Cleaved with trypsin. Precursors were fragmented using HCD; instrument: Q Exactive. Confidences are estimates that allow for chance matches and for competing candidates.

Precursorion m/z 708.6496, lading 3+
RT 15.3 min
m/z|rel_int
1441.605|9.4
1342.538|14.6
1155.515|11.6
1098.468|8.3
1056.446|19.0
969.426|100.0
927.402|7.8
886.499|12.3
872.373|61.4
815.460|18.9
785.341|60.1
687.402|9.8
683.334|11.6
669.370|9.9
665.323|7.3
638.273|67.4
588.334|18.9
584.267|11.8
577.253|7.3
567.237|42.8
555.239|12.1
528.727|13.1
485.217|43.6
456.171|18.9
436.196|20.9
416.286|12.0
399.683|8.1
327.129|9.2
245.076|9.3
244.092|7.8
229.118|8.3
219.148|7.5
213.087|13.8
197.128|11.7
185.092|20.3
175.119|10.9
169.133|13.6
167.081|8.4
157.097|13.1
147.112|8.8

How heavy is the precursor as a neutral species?
A neutral mass of 2122.927 Da follows from (m/z − 1.00728) × 3.

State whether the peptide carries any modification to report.
Yes. The peptide carries the following: carbamidomethylation on C16.

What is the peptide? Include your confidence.
VPDNEKVDEEPSFAMC[Carbamidomethyl]TR (99%)

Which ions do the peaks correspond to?
969.426 y8; 638.273 y5; 872.373 y7; 785.341 y6; 485.217 y8^2; 567.237 y4; 436.196 y3; 185.092 internal PS; 456.171 internal PDNE; 1342.538 y11; 213.087 internal PD; 169.133 a2; 157.097 internal PS-28; 555.239 b5; 584.267 internal PDNEK; 197.128 b2; 683.334 b6; 1155.515 b10; 175.119 y1; 1441.605 y12; 245.076 internal DE; 327.129 internal PDN; 167.081 internal PS-18; 1098.468 y9; 244.092 internal NE; 665.323 b6-18